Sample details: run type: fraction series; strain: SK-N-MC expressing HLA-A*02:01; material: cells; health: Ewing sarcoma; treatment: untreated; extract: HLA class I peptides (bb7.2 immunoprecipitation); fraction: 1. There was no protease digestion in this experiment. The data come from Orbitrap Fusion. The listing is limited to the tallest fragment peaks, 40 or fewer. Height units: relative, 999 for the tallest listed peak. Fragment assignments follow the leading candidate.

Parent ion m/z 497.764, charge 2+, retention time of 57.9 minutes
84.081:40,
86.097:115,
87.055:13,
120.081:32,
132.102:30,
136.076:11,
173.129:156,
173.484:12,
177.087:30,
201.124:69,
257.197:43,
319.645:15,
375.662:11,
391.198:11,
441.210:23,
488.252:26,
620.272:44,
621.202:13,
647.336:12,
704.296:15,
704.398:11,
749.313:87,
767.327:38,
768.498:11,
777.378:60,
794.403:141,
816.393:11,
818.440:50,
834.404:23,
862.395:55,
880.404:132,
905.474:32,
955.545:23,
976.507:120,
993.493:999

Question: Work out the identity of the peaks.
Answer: 177.087 is y2; 647.336 is y6; 794.403 is y7; 201.124 is b2; 704.398 is b6; 818.440 is b7; 905.474 is b8; 777.378 is y7-NH3; 173.129 is a2; 391.198 is int FKD; 84.081 is immonium K-NH3; 86.097 is immonium L/I; 87.055 is immonium N; 120.081 is immonium F

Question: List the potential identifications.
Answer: SLFKDLNSA (prob. 0.99)

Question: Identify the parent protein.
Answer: CREB-regulated transcription coactivator 3 (CRTC3, Q6UUV7), residues 556 to 564.